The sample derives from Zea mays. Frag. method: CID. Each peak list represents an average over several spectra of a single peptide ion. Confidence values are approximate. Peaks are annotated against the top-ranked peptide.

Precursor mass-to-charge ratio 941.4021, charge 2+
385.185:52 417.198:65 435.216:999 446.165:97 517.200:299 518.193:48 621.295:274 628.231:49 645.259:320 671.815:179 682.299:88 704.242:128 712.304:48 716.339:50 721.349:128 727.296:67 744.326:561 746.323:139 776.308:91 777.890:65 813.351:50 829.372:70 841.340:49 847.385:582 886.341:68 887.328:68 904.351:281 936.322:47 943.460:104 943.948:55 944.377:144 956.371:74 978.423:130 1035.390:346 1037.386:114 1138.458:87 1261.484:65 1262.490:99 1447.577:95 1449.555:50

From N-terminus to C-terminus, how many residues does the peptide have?
16 residues long.

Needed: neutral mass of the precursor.
That works out to 1880.790 Da: (m/z − 1.00728) × 2.

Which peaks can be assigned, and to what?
{"y4+": 435.216, "y5+": 621.295, "y7+": 847.385, "y8+": 978.423, "y9+": 1138.458, "b4+": 446.165, "b5+": 517.200, "b6+": 645.259, "b7+": 744.326, "b8+": 904.351, "b9+": 1035.390, "b11+": 1261.484, "b12+": 1447.577, "y7-H2O+": 829.372, "b6-NH3+": 628.231, "b7-NH3+": 727.296, "b8-H2O+": 886.341, "b8-NH3+": 887.328, "a7+": 716.339, "int(WPT)": 385.185, "b11+ isotope": 1262.490}

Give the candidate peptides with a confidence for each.
DAMQAQVC[Carbamidomethyl]MPEWPTAF, 0.99

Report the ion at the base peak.
m/z 435.216 = y4+; the last 4 residues (PTAF), charge 1+.

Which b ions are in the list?
b4, b5, b6, b7, b8, b9, b11 and b12.

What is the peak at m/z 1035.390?
The peak at m/z 1035.390 is assigned to b9+, which represents the first 9 residues (DAMQAQVCM), charge 1+.